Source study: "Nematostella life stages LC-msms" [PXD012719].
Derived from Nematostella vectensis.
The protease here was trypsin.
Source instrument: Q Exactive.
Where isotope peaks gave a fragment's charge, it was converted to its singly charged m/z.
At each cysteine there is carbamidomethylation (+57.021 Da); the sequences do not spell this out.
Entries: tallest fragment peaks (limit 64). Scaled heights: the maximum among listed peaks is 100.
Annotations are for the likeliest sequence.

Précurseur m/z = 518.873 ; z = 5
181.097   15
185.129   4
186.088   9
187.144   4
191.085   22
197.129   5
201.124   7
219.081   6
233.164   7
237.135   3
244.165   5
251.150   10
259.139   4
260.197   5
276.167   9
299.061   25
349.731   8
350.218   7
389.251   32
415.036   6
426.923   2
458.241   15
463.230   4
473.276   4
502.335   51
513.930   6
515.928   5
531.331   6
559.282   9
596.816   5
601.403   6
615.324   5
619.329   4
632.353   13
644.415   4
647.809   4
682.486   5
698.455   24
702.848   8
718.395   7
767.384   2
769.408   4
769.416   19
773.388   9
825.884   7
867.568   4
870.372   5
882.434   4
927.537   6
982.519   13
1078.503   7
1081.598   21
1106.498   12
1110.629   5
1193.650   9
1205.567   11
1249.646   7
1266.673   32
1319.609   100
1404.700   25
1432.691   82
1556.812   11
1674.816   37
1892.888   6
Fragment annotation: 502.34 y4+ | 389.25 y3+ | 698.46 y6+ | 191.09 a2+ | 276.17 y2+ | 349.73 y6++ | 825.88 b15++ | 1892.89 b17+ | 601.40 y5+ | 219.08 b2+ | 259.14 y2-NH3+ | 882.43 b16++
Match: SMPGNTNRDDVHVNILEPVIITR
Est. probability: 0.90
PTMs: none | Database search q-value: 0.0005 | Stretches of unproven order: S1-M2, P3-I15, T22-R23